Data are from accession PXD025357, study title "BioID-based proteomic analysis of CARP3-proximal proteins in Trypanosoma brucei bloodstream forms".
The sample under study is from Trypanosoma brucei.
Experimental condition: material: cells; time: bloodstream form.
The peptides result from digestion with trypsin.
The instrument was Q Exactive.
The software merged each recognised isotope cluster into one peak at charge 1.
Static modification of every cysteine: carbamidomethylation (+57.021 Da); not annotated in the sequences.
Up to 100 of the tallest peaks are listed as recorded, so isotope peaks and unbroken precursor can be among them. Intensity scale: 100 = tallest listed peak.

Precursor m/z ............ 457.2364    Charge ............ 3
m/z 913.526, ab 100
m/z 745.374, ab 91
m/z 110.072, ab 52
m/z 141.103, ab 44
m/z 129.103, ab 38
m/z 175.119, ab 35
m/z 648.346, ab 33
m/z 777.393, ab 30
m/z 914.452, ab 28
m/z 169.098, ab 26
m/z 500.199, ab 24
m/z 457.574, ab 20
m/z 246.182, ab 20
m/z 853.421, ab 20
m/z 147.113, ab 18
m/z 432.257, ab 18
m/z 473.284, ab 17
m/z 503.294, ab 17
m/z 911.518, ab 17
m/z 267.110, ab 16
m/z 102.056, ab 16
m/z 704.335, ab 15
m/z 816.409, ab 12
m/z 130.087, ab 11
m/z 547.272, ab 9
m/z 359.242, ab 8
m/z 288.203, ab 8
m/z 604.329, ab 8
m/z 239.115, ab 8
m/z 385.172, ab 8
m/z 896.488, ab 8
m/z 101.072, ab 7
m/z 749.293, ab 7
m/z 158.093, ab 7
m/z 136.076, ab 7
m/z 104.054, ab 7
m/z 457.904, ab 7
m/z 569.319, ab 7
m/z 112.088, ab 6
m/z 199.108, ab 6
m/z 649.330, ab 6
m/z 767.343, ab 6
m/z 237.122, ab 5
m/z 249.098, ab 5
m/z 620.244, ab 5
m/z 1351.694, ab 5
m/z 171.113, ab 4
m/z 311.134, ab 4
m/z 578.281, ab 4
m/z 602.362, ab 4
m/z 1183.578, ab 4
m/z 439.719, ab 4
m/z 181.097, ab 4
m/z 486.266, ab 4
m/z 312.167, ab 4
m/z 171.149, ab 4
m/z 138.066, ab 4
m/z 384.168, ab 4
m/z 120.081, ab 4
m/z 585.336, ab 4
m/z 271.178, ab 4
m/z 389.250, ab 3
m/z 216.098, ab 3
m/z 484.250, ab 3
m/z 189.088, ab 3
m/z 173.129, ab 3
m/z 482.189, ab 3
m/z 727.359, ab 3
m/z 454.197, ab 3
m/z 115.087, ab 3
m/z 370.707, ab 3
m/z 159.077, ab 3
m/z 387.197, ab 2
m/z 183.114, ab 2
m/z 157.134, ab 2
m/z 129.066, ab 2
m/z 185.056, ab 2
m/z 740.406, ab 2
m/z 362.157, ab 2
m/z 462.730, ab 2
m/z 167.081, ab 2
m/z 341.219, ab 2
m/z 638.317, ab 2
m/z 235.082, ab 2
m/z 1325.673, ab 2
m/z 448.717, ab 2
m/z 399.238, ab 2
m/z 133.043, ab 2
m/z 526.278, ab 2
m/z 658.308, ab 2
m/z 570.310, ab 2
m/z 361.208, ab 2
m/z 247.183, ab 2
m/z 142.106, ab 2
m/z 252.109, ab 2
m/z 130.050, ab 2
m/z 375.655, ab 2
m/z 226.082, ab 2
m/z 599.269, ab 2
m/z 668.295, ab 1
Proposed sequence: TERPYGPHGSLR
Probability: 99%
Other contenders: none
Chemical formula: C59H92N20O18
Matched intensity: 22%
Backbone bonds with an ion: 8 of 11
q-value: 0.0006
Species: Trypanosoma brucei
Neutral mass: 1368.687 Da
Stretches of unproven order: T1-E2, Y5-G6, G9-S10
Fragment annotation: 175.119 (y1+) | 288.203 (y2+) | 432.257 (y4+) | 569.319 (y5+) | 570.310 (y10++) | 387.197 (b3+) | 484.250 (b4+) | 704.335 (b6+) | 158.093 (y1-NH3+) | 271.178 (y2-NH3+) | 648.346 (y6-H2O+) | 649.330 (y6-NH3+) | 102.056 (imm(E)) | 110.072 (imm(H)) | 112.088 (imm(R-NH3)) | 136.076 (imm(Y))